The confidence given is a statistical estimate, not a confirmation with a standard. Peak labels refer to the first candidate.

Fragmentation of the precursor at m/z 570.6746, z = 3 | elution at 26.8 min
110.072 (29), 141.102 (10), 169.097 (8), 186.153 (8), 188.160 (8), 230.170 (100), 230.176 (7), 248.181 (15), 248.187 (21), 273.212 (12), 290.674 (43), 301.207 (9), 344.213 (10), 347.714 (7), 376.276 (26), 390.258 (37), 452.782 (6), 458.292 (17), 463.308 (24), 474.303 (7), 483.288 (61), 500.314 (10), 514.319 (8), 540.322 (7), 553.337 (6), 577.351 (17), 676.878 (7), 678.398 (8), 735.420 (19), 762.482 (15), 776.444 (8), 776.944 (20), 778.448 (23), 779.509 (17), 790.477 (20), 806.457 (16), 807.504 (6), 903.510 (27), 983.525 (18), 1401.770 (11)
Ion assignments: 376.276 -> y1 +K(tmt), 463.308 -> y2 +S, 577.351 -> y3 +N, 678.398 -> y4 +T, 735.420 -> y5 +G, 806.457 -> y6 +A, 903.510 -> y7 +P, 344.213 -> b1 +(tmt)-N, 500.314 -> b2 +R, 347.714 -> b4²⁺ +PP, 807.504 -> b5 +L, 452.782 -> b6²⁺ +P, 483.288 -> b2-NH3, 290.674 -> b3-NH3²⁺, 790.477 -> b5-NH3, 779.509 -> a5, 141.102 -> internal PA-CO, 169.097 -> internal PA, 230.170 -> tag ion
Peptide call: (tmt)-NRPPLPAGTNSK(tmt) [near certain, 99%]
Elemental formula: C69[13C]8H130N20[15N]2O21
Calculated mass: 1708.9990 Da
Mass error: +1.7 ppm
Explained intensity: 60%
Cleavages seen: 10 of 11
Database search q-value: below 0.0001
Measured neutral mass: 1709.002 Da

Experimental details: Sample species: Homo sapiens. Experimental condition: run type: fraction series; material: cells; fraction: 6. Proteolysis: trypsin. Peptides were fragmented with HCD and the spectra were recorded on Q Exactive HF.